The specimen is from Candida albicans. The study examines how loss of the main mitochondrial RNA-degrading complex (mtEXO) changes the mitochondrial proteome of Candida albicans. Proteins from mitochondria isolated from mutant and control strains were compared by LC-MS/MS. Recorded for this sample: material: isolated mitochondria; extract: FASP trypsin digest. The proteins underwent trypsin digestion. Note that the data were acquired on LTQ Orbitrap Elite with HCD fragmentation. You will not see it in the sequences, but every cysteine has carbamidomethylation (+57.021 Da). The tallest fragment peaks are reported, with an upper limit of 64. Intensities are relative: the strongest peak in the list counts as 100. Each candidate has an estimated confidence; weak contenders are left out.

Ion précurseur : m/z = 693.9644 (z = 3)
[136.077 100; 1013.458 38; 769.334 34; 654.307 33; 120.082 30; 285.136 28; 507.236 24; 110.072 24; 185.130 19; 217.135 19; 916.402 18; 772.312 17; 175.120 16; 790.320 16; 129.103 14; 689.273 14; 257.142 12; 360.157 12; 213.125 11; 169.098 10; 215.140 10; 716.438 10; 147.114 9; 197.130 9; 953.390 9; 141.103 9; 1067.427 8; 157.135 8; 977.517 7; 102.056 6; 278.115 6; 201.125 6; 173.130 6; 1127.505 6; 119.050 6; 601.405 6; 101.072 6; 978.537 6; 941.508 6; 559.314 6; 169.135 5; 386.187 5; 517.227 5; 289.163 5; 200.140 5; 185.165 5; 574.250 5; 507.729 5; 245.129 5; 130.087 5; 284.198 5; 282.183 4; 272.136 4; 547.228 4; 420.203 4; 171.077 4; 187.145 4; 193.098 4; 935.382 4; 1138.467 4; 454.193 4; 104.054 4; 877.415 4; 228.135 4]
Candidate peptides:
  HFTMGDTYNPFDFSMNR 0.99
Elemental formula: C92H126N24O28S2
Calculated monoisotopic mass: 2078.8615 Da
Error: +4.8 ppm
Backbone bonds with an ion: 15 of 16
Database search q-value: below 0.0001
Protein match: Small ribosomal subunit protein bS18m (CAALFM_C104370CA, Q59KY7)
Protein's organism: Candida albicans
Residues the ladder does not order: H1-F2
Marked peaks: imm. M 104.054, imm. H 110.072, imm. F 120.082, imm. Y 136.077, y1 175.120, internal-PF-CO 217.135, internal-PF 245.129, a2 257.142, y2-NH3 272.136, internal-YN 278.115, b2 285.136, y2 289.163, internal-PFD 360.157, b3 386.187, y3 420.203, y4 507.236, b4 517.227, b5 574.250, y5 654.307, b6 689.273, y6 769.334, b7-H2O 772.312, b7 790.320, y7 916.402, b8-H2O 935.382, b8 953.390, y8 1013.458, b9 1067.427, y9 1127.505